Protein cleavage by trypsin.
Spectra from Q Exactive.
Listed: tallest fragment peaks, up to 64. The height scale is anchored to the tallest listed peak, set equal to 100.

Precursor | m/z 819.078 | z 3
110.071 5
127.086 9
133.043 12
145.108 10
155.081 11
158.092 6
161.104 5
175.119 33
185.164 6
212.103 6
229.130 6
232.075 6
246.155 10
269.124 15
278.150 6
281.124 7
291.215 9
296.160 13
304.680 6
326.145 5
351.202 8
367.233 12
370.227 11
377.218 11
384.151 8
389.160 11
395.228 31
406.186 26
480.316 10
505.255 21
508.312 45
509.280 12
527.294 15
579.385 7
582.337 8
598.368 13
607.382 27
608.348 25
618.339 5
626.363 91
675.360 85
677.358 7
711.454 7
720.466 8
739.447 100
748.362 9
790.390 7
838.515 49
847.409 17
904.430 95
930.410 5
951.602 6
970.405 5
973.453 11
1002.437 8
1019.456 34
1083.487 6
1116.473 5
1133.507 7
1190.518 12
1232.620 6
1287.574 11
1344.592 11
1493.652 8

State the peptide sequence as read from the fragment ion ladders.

The neutral mass calculated from the precursor m/z 819.078 and charge 3+ is 2454.212 Da.

y series | from C-terminus | start H2O + H+ (19.018):
y1 175.119: +156.101 = R
y2 246.155: +71.036 = A
y3 406.186: +160.031 = C(+57.02)
y4 505.255: +99.069 = V
y5 618.339: +113.084 = L/I
y6 675.360: +57.021 = G
y7 790.390: +115.030 = D
y8 847.409: +57.019 = G
y9 904.430: +57.021 = G
y10 1019.456: +115.026 = a gap consistent with D
y11 1133.507: +114.051 = N
y12 1190.518: +57.011 = G
y13 1287.574: +97.056 = P
y14 1344.592: +57.018 = G
Gap from the last y ion to MH+: 1110.63 = an unresolved gap

The b ions, taken from the N-terminus, build up from a proton (1.007):
b? 527.294: +526.287 = an unresolved gap
b? 626.363: +99.069 = V
b? 739.447: +113.084 = L/I
b? 838.515: +99.068 = V
b? 951.602: +113.087 = L/I

b 951.602 plus y 1344.592 differs from the neutral mass plus two protons by 160.03 = C(+57.02)

Result: <526.287>VLVLC[+57.0215]GPGN<115.026>GGDGLVC[+57.0215]AR, incomplete where a mass is shown. Mass does not tell L from I, so L stands for either.

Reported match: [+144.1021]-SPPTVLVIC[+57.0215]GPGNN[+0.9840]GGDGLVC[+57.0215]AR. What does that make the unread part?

The gap of 526.287 is [+144.1021]-SPPT, calculated 526.287.
The gap of 115.026 is N[+0.9840], calculated 115.027.
Total: 2454.212 Da calculated, 2454.212 Da from the precursor.

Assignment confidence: high
Explained peaks: 739.447: b6 | 904.430: y9 | 626.363: b5 | 675.360: y6 | 838.515: b7 | 508.312: PPTVL internal | 1019.456: y10 | 175.119: y1 | 395.228: PPTV internal | 607.382: PPTVLV internal | 406.186: y3 | 608.348: b5-H2O | 505.255: y4 | 847.409: y8 | 269.124: PGN internal | 527.294: b4 | 296.160: PPT internal | 598.368: a5 | 509.280: b4-H2O | 1190.518: y12 | 133.043: C(cam) immonium | 1287.574: y13 | 1344.592: y14 | 389.160: y3-NH3 | 155.081: GP internal | 145.108: whole tag | 246.155: y2 | 127.086: GP-CO internal | 1002.437: y10-NH3 | 384.151: PGNN[+0.9840] internal | 790.390: y7 | 711.454: a6 | 1133.507: y11 | 951.602: b8 | 229.130: y2-NH3 | 278.150: PPT-H2O internal | 212.103: GPG internal | 158.092: y1-NH3 | 232.075: C[+57.0215]A internal | 618.339: y5 | 326.145: GPGN internal | 1116.473: y11-NH3